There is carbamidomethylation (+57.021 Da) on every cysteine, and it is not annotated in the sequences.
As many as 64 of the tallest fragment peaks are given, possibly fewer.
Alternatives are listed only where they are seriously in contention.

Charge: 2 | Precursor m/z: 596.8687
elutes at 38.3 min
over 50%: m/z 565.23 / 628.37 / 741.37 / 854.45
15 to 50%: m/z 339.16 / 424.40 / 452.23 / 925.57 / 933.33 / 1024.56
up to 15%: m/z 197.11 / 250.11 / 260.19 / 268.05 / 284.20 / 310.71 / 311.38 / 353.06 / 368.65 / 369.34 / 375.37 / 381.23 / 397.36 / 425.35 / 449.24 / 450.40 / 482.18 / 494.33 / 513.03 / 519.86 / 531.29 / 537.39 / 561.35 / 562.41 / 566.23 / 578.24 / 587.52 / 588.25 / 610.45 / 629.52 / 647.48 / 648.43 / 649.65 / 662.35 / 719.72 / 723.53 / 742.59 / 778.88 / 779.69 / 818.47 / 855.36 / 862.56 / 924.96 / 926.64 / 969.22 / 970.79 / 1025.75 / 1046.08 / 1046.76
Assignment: APVAILPGVDIK
Confidence in the match: very strong
Modifications: none; Calculated monoisotopic mass: 1191.7227 Da; Mass error: +0.1 ppm; Matched intensity: 84%; Backbone bonds with an ion: 9 of 11; Species: Acetobacterium wieringae; Residues the ladder does not order: G8-V9, I11-K12
Matched peaks:
b3-18 250.11
y2 260.19
b3 268.05
b4 339.16
b5 452.23
y5 531.29
a6 537.39
y11^2 561.35
b6 565.23
b6 iso1 566.23
y6-18 610.45
y6 628.37
y6 iso1 629.52
b7 662.35
y7-18 723.53
y7 741.37
b9 818.47
y8 854.45
y8 iso1 855.36
y9 925.57
y9 iso1 926.64
b10 933.33
y10 1024.56
y10 iso1 1025.75

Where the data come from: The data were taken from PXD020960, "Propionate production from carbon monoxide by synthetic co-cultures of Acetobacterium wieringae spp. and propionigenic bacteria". The study's record names Acetobacterium wieringae and Anaerotignum neopropionicum DSM 3847. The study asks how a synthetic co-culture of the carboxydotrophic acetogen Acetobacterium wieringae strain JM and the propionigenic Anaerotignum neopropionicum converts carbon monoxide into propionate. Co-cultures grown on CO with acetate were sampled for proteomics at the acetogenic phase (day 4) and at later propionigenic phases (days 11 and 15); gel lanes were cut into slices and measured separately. enzyme=trypsin. Spectra were recorded on LTQ Orbitrap using CID fragmentation. Fragment m/z values are accurate only to about 0.5.